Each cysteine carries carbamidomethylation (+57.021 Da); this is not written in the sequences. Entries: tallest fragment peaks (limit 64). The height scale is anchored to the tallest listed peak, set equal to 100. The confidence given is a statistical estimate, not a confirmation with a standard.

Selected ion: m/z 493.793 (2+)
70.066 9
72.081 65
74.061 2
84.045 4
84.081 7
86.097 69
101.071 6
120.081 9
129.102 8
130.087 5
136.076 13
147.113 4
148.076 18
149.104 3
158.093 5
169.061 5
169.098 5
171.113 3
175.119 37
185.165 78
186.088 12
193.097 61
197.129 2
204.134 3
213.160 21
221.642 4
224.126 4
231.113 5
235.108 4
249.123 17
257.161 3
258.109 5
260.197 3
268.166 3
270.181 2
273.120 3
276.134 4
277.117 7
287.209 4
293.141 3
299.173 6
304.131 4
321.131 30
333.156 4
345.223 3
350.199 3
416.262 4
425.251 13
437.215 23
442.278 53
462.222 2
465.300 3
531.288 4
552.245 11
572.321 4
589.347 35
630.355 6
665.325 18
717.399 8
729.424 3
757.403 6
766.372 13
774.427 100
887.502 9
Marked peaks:
* 70.066 = imm(P)
* 72.081 = imm(V)
* 84.045 = imm(Q-NH3)
* 86.097 = imm(L/I)
* 101.071 = imm(Q)
* 120.081 = imm(F)
* 158.093 = y1-NH3
* 169.098 = internal PA
* 171.113 = internal LG
* 175.119 = y1
* 185.165 = a2
* 186.088 = internal GQ
* 213.160 = b2
* 221.642 = y4++
* 257.161 = y2-NH3
* 268.166 = internal PAV
* 270.181 = b3
* 276.134 = internal QF
* 299.173 = internal LGQ
* 333.156 = internal GQF
* 345.223 = y3
* 425.251 = y4-NH3
* 442.278 = y4
* 572.321 = y5-NH3
* 589.347 = y5
* 717.399 = y6
* 757.403 = y7-NH3
* 774.427 = y7
* 887.502 = y8
Suggested sequence: VLGQFPAVR - 0.99
PTMs: none
Molecular formula: C46H75N13O11
Share of listed intensity explained: 65%
Backbone bonds with an ion: 7 of 8
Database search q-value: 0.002
Protein match: Collagen alpha-3(VI) chain (Col6a3, E9PWQ3)
Location: 847-855
Species: Mus musculus
Cleavage: one end was not made by the enzyme
Residues whose order the peaks leave open: A7-V8

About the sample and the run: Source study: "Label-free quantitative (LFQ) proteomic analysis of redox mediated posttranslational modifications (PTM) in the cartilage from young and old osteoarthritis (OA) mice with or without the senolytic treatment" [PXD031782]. Species: Mus musculus. Digestion was done with trypsin. The instrument was Q Exactive HF.